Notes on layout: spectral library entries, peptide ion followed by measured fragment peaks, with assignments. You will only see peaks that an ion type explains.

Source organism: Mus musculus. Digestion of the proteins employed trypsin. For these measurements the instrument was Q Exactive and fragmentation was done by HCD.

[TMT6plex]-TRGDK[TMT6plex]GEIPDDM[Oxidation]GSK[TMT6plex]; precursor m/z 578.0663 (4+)
102.056 | 20.4 (E immonium)
230.171 | 100.0 (intact tag)
328.115 | 22.0 (int(PDD))
330.188 | 33.9 (b4(2+))
358.554 | 14.4 (b6(3+))
376.276 | 64.2 (y1)
401.569 | 74.8 (b7(3+))
445.297 | 6.8 (y2-H2O)
463.309 | 44.1 (y2)
471.614 | 6.9 (b9(3+))
502.320 | 6.3 (y3-H2O)
509.958 | 39.4 (b10(3+))
520.330 | 96.2 (y3)
528.817 | 7.5 (b6-NH3(2+))
548.300 | 64.7 (b11(3+))
562.067 | 14.7 (prec-CH4SO(4+))
562.316 | 17.0 (prec-CH4SO(4+)+i)
562.566 | 18.1 (prec-CH4SO(4+)+2i)
593.335 | 27.7 (b7-NH3(2+))
601.849 | 69.7 (b7(2+))
603.366 | 28.7 (y4-CH4SO)
649.878 | 15.0 (b8-NH3(2+))
658.391 | 19.2 (b8(2+))
659.366 | 13.1 (b4)
718.393 | 17.4 (y5-CH4SO)
930.471 | 5.7 (y7-CH4SO)
Confidence: 0.99

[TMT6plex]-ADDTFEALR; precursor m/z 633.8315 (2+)
102.056 | 8.9 (E immonium)
112.087 | 10.1 (R-NH3 immonium)
120.081 | 37.1 (F immonium)
157.109 | 2.5 (y1-H2O)
158.093 | 25.0 (y1-NH3)
175.119 | 100.0 (y1)
230.170 | 47.3 (intact tag)
271.177 | 8.0 (y2-NH3)
273.213 | 10.7 (a1)
288.203 | 6.0 (y2)
301.207 | 12.9 (b1)
342.213 | 5.2 (y3-NH3)
359.240 | 25.8 (y3)
416.235 | 22.6 (b2)
488.281 | 2.5 (y4)
531.262 | 43.1 (b3)
614.298 | 5.5 (b4-H2O)
618.321 | 23.8 (y5-NH3)
624.828 | 2.2 (prec-H2O(2+))
736.400 | 31.0 (y6)
751.379 | 9.1 (a5)
779.378 | 18.8 (b5)
851.426 | 14.8 (y7)
880.424 | 5.6 (a6)
908.420 | 31.5 (b6)
951.459 | 1.9 (a7)
966.451 | 3.7 (y8)
979.452 | 15.2 (b7)
Confidence: 0.99

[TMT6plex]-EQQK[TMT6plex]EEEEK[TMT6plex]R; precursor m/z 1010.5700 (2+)
112.087 | 3.8 (R-NH3 immonium)
175.119 | 42.2 (y1)
230.170 | 94.4 (intact tag)
331.219 | 17.9 (a1)
359.213 | 37.1 (b1)
459.278 | 3.4 (a2)
487.272 | 14.8 (b2)
515.351 | 14.4 (y2-NH3)
532.378 | 100.0 (y2)
587.337 | 3.4 (a3)
615.329 | 8.3 (b3)
661.421 | 31.5 (y3)
790.461 | 23.2 (y4)
822.955 | 16.9 (y9-NH3(2+))
831.467 | 16.5 (y9(2+))
901.498 | 7.9 (y5-H2O)
919.509 | 19.0 (y5)
923.502 | 28.3 (b9(2+))
972.593 | 14.6 (b4)
1001.561 | 20.3 (prec-H2O(2+))
1002.057 | 62.5 (prec-NH3(2+))
1048.547 | 9.2 (y6)
1073.634 | 3.3 (a5)
1101.635 | 12.7 (b5)
1230.671 | 12.7 (b6)
1331.723 | 4.1 (a7)
1341.710 | 3.3 (b7-H2O)
1359.721 | 16.0 (b7)
1488.764 | 22.6 (b8)
1516.831 | 3.5 (y8-NH3)
Confidence: 0.99

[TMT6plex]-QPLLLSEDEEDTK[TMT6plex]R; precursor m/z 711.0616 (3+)
102.056 | 2.7 (E immonium)
112.087 | 4.6 (R-NH3 immonium)
158.093 | 3.3 (y1-NH3)
175.119 | 28.2 (y1)
183.149 | 21.4 (int(PL-CO))
199.180 | 4.5 (int(LL-CO))
211.144 | 33.1 (int(PL))
217.082 | 4.2 (int(SE))
227.176 | 2.9 (int(LL))
230.170 | 100.0 (intact tag)
245.077 | 2.8 (int(ED))
266.692 | 3.3 (y2(2+))
317.216 | 31.9 (y3(2+))
324.228 | 21.6 (int(PLL))
330.234 | 52.8 (a1)
332.109 | 1.3 (int(SED))
358.229 | 74.2 (b1)
374.730 | 14.8 (y4(2+))
437.311 | 2.4 (int(PLLL))
439.250 | 8.1 (y5(2+))
455.282 | 5.0 (b2)
459.312 | 4.8 (int(TK[TMT6plex]))
494.767 | 4.4 (y6-H2O(2+))
503.772 | 28.5 (y6(2+))
540.371 | 5.7 (a3)
561.285 | 5.5 (y7(2+))
568.366 | 21.0 (b3)
616.397 | 5.3 (y3-NH3)
625.807 | 1.2 (y8(2+))
633.424 | 13.9 (y3)
653.453 | 2.8 (a4)
669.321 | 3.3 (y9(2+))
681.450 | 23.4 (b4)
703.379 | 1.3 (int(EDTK[TMT6plex]))
705.384 | 4.1 (prec-NH3(3+))
731.422 | 2.3 (y4-NH3)
748.448 | 3.1 (y4)
782.403 | 3.5 (y11(2+))
782.910 | 5.3 (y11(2+)+i)
794.534 | 6.7 (b5)
860.463 | 2.5 (y5-NH3)
877.490 | 2.7 (y5)
878.963 | 2.5 (y13-NH3(2+))
887.476 | 14.1 (y13(2+))
887.977 | 24.2 (y13(2+)+i)
1006.535 | 5.5 (y6)
1104.532 | 2.2 (y7-NH3)
1121.558 | 2.8 (y7)
1125.634 | 4.9 (b8)
1250.600 | 1.3 (y8)
1337.638 | 6.5 (y9)
1450.724 | 4.2 (y10)
1599.799 | 1.2 (b12)
Confidence: 0.99

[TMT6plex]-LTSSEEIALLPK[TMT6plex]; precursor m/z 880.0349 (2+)
102.055 | 1.8 (E immonium)
185.128 | 1.6 (int(IA))
230.170 | 75.9 (intact tag)
243.134 | 1.6 (int(EI))
315.259 | 9.7 (a1)
343.254 | 19.4 (b1)
376.275 | 26.7 (y1)
444.302 | 8.7 (b2)
455.318 | 1.7 (y2-H2O)
473.328 | 100.0 (y2)
531.333 | 4.9 (b3)
586.413 | 9.9 (y3)
590.373 | 2.9 (a4)
600.356 | 2.0 (b4-H2O)
618.364 | 5.5 (b4)
699.497 | 4.2 (y4)
719.414 | 3.8 (a5)
729.396 | 1.9 (b5-H2O)
747.406 | 11.2 (b5)
770.533 | 3.6 (y5)
848.451 | 4.4 (a6)
871.028 | 1.6 (prec-H2O(2+))
871.525 | 3.0 (prec-NH3(2+))
876.450 | 33.2 (b6)
883.613 | 1.9 (y6)
961.538 | 3.6 (a7)
989.536 | 16.1 (b7)
1060.572 | 25.3 (b8)
1173.656 | 11.5 (b9)
1286.742 | 4.9 (b10)
Confidence: 0.99